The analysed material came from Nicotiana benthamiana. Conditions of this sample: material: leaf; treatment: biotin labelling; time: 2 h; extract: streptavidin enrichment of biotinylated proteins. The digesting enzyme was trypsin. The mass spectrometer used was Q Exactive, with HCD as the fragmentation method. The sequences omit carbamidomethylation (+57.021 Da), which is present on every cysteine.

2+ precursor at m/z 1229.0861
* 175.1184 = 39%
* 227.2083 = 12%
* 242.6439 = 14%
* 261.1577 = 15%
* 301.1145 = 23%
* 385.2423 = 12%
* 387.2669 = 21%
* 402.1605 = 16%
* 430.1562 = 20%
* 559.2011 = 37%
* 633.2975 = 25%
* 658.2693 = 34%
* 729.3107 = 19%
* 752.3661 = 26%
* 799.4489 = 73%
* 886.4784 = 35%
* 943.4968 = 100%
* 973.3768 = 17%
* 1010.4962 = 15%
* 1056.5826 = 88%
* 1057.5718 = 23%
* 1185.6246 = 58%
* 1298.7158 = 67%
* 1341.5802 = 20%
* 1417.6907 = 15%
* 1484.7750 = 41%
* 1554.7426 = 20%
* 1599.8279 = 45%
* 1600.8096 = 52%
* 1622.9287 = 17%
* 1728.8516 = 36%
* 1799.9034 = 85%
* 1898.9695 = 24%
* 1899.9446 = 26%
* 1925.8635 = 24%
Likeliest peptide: DGQEEVAEDWLELGSPWEIVR 99%
Elemental formula: C109H161N27O38
Calculated mass: 2456.1496 Da
Precursor mass error: +3.3 ppm
Share of listed intensity explained: 74%
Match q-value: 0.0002
Residues whose order the peaks leave open: D1-Q3, P16-E18, I19-V20
Ions assigned:
- 943.4968: y8
- 1056.5826: y9
- 1799.9034: y15
- 799.4489: y6
- 1298.7158: y11
- 1185.6246: y10
- 1599.8279: y13
- 1484.7750: y12
- 175.1184: y1
- 559.2011: b5
- 1728.8516: y14
- 886.4784: y7
- 658.2693: b6
- 1898.9695: y16
- 301.1145: b3
- 387.2669: y3
- 430.1562: b4
- 729.3107: b7
- 973.3768: b9
- 402.1605: a4